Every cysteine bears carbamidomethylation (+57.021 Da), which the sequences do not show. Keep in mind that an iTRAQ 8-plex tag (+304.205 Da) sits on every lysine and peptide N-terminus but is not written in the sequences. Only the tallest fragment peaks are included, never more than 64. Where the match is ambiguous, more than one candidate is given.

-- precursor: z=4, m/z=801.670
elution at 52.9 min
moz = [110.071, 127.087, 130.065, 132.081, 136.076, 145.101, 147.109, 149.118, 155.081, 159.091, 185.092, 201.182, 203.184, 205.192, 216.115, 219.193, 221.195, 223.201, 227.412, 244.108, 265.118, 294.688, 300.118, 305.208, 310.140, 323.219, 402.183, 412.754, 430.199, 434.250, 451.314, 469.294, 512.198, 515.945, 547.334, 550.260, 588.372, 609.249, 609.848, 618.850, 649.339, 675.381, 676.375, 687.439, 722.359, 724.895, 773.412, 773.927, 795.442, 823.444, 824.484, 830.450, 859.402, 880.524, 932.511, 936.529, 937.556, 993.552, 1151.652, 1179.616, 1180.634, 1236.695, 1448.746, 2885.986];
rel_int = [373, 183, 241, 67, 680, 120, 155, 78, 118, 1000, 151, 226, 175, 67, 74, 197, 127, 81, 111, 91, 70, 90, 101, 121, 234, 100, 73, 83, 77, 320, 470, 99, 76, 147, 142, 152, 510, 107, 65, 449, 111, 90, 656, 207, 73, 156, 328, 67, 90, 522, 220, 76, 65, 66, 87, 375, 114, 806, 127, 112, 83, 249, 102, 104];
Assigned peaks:
mz,ion
110.07,immonium H
127.09,int(GP-CO)
136.08,immonium Y
155.08,int(GP)
159.09,immonium W
185.09,int(PS)
244.11,int(GW)
265.12,int(YT)
294.69,y2^2+
300.12,int(DPS)
305.21,intact tag
412.75,y4^2+
434.25,b1
451.31,y1
469.29,y5^2+
512.20,int(PDPSD)
515.95,y11^3+
547.33,b2
550.26,int(PSDIH)
588.37,y2
609.25,int(PPDPSD)
609.85,y8-H2O^2+
618.85,y8^2+
676.38,b3
687.44,y3
724.90,y10^2+
773.41,y11^2+
823.44,b4
824.48,y4
936.53,b5
993.55,b6
1179.62,b7
1236.70,y8
1448.75,y10
Potential peptides: {"ELEFLGWYTTGGPPDPSDIHVHK": 0.99}
Modified residues: only the fixed ones
Theoretical neutral mass: 3202.6549 Da
Explained intensity: 74%
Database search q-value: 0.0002
Observed mass: 3202.651 Da

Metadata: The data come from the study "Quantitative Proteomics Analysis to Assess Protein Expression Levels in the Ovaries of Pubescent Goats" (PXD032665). This one is from Capra hircus. Experimental condition: strain: Anhui white goat; material: ovary; itraq mix: prepubertal and pubertal ovaries. The proteins were cleaved with trypsin. The experiment used Q Exactive HF as its mass spectrometer.